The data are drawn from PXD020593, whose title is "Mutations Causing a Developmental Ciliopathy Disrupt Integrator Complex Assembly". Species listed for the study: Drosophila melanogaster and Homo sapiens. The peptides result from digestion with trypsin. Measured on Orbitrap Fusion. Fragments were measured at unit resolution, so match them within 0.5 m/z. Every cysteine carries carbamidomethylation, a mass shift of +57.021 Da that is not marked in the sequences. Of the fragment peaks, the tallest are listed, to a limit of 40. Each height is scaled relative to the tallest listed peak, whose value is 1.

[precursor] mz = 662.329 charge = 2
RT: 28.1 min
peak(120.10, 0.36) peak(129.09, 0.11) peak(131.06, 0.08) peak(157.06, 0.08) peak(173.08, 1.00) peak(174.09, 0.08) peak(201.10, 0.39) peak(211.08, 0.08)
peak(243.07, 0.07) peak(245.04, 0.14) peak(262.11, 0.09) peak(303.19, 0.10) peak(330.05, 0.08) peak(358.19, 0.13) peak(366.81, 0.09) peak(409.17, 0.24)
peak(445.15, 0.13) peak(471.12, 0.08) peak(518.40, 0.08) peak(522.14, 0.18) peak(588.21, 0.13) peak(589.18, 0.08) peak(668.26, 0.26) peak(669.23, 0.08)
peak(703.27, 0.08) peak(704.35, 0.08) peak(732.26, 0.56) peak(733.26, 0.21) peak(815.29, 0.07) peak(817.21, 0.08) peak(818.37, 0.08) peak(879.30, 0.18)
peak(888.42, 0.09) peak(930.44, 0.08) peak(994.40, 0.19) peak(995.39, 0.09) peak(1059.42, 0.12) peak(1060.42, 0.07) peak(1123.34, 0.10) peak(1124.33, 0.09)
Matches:
  SLEDFPLLM(+15.99)DK, very high
Monoisotopic mass: 1322.6428 Da
Explained intensity: 65%
Backbone bonds with an ion: 7 of 10
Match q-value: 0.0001
Observed mass: 1322.643 Da
Residues whose order the peaks leave open: S1-L2, P6-L7, D10-K11
Ion assignments: 120.10 -> immonium F | 129.09 -> y1-H2O | 173.08 -> a2 | 201.10 -> b2 | 245.04 -> y2-NH3 | 262.11 -> y2 | 330.05 -> b3 | 366.81 -> y6++ | 409.17 -> y3 | 445.15 -> b4 | 522.14 -> y4 | 732.26 -> y6 | 733.26 -> y6 isotope | 879.30 -> y7 | 994.40 -> y8 | 995.39 -> y8 isotope | 1123.34 -> y9